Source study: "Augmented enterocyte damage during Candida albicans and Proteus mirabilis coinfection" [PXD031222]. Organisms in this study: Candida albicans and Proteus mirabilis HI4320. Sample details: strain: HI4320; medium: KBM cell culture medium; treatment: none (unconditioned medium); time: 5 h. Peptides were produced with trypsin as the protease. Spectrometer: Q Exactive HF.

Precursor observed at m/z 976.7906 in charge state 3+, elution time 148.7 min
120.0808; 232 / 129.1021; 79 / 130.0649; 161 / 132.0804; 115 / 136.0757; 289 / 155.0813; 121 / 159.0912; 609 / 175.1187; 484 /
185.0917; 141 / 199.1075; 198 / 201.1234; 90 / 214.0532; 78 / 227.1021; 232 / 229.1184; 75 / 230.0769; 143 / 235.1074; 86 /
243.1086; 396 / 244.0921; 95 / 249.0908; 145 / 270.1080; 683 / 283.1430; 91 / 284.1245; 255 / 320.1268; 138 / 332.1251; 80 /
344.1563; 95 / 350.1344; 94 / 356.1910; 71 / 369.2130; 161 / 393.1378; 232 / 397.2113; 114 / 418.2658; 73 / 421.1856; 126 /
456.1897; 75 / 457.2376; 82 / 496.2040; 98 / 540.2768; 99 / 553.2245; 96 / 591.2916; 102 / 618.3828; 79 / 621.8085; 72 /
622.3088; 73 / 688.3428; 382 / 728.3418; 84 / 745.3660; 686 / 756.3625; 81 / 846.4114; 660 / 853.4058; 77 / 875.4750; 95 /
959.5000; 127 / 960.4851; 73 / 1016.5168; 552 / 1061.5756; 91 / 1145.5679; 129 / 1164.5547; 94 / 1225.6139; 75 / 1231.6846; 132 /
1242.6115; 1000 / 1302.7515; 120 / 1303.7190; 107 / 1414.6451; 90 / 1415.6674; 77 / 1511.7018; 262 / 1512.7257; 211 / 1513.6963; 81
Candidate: GGQLTTTTEVENWPGDPEGLTGPGLMDR (confidence 99%)
Modified residues: none | Molecular formula: C124H194N34O46S | Calculated monoisotopic mass: 2927.3607 Da | Precursor mass error: -3.7 ppm | Bond coverage: 15 of 27 | Protein match: Thioredoxin reductase (trxB, B4EV88) | Residues: 41-68 | Protein's organism: Proteus mirabilis | Observed mass: 2927.350 Da | Stretches of unproven order: G1-Q3, T6-W13, G15-D16, G24-L25, M26-D27
Fragment annotation:
* 155.08 = PG internal
* 159.09 = immonium W
* 175.12 = y1+
* 199.11 = PE-CO internal
* 201.12 = EV-CO internal
* 227.10 = PE internal
* 229.12 = EV internal
* 243.11 = b3+
* 244.09 = EN internal
* 270.11 = PGD internal
* 284.12 = PEG internal
* 356.19 = b4+
* 369.21 = LTGP internal
* 421.19 = y3+
* 456.19 = WPGD internal
* 457.24 = b5+
* 496.20 = PGDPE internal
* 540.28 = b6-H2O+
* 553.22 = PGDPEG internal
* 591.29 = y5+
* 621.81 = y12++
* 622.31 = y12++ isotope
* 688.34 = y6+
* 728.34 = y7-NH3+
* 745.37 = y7+
* 756.36 = y15++
* 846.41 = y8+
* 959.50 = y9+
* 1016.52 = y10+
* 1145.57 = y11+
* 1242.61 = y12+
* 1414.65 = y14+
* 1511.70 = y15+
Likely interfering peptide: TM(+15.99)AC(+57.02)GIAGLSVAADSLSAIK (2+), giving b2+ 249.09, b3+ 320.13, y4+ 418.27, y6+ 618.38, y9+ 875.48, y11+ 1061.58, y13+ 1231.68